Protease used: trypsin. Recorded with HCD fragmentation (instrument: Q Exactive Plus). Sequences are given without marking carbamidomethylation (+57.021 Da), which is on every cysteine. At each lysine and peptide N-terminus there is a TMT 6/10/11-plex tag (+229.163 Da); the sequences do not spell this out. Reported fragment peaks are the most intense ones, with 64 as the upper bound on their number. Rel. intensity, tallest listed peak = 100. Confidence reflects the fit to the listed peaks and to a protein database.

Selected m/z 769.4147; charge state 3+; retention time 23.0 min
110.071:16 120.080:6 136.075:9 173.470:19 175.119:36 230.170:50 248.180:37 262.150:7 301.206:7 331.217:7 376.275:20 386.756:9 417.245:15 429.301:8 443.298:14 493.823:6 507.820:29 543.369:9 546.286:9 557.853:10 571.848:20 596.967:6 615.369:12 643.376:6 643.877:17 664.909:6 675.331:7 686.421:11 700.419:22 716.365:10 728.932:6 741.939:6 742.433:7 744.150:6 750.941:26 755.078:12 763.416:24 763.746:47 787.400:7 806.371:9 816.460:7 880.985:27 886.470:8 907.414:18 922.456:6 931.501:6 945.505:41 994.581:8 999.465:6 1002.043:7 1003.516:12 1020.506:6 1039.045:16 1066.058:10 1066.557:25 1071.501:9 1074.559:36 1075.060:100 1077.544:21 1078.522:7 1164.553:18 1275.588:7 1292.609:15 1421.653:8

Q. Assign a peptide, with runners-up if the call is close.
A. ANKLEQSGLTMEELER [firm]

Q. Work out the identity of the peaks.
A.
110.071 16 n/a
120.080 6 n/a
136.075 9 n/a
173.470 19 n/a
175.119 36 y(1)
230.170 50 intact tag
248.180 37 n/a
262.150 7 n/a
301.206 7 b(1)
331.217 7 n/a
376.275 20 n/a
386.756 9 b(3)^2+
417.245 15 y(3)
429.301 8 n/a
443.298 14 b(4)^2+
493.823 6 n/a
507.820 29 b(5)^2+
543.369 9 n/a
546.286 9 y(4)
557.853 10 n/a
571.848 20 b(6)^2+
596.967 6 n/a
615.369 12 b(7)^2+
643.376 6 n/a
643.877 17 b(8)^2+
664.909 6 n/a
675.331 7 y(5)
686.421 11 n/a
700.419 22 b(9)^2+
716.365 10 n/a
728.932 6 n/a
741.939 6 b(10)-18^2+
742.433 7 b(10)-17^2+
744.150 6 n/a
750.941 26 b(10)^2+
755.078 12 n/a
763.416 24 prec-18^3+
763.746 47 prec-17^3+
787.400 7 n/a
806.371 9 y(6)
816.460 7 b(11)^2+
880.985 27 b(12)^2+
886.470 8 n/a
907.414 18 y(7)
922.456 6 n/a
931.501 6 n/a
945.505 41 b(13)^2+
994.581 8 n/a
999.465 6 n/a
1002.043 7 b(14)^2+
1003.516 12 y(15)^2+
1020.506 6 y(8)
1039.045 16 n/a
1066.058 10 n/a
1066.557 25 b(15)^2+
1071.501 9 n/a
1074.559 36 n/a
1075.060 100 n/a
1077.544 21 n/a
1078.522 7 n/a
1164.553 18 y(10)
1275.588 7 y(11)-17
1292.609 15 y(11)
1421.653 8 y(12)